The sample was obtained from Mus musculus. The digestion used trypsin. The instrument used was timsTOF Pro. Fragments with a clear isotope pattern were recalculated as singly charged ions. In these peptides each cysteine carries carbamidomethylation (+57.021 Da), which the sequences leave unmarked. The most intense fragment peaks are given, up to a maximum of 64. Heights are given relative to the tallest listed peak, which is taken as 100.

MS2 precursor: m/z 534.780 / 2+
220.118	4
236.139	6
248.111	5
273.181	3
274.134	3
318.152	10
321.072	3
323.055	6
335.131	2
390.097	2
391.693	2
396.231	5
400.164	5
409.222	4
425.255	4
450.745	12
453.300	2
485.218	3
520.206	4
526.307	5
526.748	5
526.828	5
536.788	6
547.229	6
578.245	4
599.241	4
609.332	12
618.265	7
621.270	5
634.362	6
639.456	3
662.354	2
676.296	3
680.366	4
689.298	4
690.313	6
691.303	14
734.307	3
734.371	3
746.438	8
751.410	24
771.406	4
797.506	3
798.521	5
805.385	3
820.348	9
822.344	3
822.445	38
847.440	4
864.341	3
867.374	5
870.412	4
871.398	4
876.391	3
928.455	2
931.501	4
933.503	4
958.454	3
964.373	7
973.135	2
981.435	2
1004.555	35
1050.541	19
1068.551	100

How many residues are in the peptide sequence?
Residues: 9.

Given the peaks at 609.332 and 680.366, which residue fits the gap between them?
The separation is 71.034, consistent with alanine (A) at residue mass 71.037.

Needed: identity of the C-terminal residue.
That is arginine (R).

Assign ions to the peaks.
  409.222 y3 +YAR
  609.332 y4 +K(lac)
  680.366 y5 +A
  751.410 y6 +A
  822.445 y7 +A
  318.152 b3 +M(ox)VA
  734.371 y6-NH3
  805.385 b7-H2O
  1068.551 precursor

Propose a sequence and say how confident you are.
1. M(ox)VAAAK(lac)YAR (confidence 0.90)

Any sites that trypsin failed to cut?
No site was missed.

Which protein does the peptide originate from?
ATP synthase F(1) complex subunit gamma, mitochondrial (Atp5f1c, Q91VR2), residues 50 to 58.

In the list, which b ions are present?
b3.

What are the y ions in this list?
y3, y4, y5, y6 and y7.